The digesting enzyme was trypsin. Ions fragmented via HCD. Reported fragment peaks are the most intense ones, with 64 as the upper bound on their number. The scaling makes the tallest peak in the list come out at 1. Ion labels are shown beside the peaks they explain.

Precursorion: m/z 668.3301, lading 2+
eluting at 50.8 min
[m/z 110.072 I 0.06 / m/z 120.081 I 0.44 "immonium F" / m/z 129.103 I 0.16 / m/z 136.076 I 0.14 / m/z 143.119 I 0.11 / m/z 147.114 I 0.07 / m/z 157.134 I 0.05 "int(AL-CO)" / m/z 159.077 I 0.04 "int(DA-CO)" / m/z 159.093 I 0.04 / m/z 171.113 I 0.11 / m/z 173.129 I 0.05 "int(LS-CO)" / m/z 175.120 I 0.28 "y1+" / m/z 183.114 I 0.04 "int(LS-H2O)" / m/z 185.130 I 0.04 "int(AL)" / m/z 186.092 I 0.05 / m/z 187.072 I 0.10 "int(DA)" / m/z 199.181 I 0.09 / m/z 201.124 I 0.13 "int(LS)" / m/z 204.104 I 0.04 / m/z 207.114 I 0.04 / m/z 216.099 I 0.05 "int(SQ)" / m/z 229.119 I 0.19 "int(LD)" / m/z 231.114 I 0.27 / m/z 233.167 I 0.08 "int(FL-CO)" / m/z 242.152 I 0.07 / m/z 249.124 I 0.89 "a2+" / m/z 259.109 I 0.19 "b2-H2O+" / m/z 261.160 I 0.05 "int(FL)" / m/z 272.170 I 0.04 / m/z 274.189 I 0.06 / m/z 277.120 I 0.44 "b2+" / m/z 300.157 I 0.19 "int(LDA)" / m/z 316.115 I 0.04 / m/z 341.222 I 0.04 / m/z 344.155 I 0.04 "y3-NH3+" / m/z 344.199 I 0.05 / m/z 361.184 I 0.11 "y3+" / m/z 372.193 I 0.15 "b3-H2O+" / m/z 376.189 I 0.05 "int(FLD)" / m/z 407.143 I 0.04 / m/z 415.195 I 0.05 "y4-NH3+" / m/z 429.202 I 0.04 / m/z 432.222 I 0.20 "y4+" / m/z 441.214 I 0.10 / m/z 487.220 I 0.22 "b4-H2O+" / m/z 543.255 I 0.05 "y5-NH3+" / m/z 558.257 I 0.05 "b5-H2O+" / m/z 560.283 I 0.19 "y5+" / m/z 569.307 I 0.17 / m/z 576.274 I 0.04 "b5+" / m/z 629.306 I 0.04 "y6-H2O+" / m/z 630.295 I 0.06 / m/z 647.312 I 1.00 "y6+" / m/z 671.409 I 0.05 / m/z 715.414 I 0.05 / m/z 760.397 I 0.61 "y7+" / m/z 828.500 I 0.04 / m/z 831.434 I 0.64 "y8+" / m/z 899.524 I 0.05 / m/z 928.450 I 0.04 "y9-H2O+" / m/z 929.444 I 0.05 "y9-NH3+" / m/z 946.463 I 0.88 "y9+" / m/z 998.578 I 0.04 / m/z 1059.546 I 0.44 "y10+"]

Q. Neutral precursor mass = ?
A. 1334.646 Da, the result of (m/z minus 1.00728) times 2.

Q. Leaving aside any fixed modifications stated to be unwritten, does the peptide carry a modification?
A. No modification to report.

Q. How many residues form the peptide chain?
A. Length: 12 residues.

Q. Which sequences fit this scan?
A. EFLDALSQAGER, 0.99

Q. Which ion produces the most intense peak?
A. The ion observed at m/z 647.312 is y6+. It represents the last 6 residues (SQAGER), charge 1+.

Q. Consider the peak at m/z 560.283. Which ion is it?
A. m/z 560.283 corresponds to y5+, i.e. the last 5 residues (QAGER), charge 1+.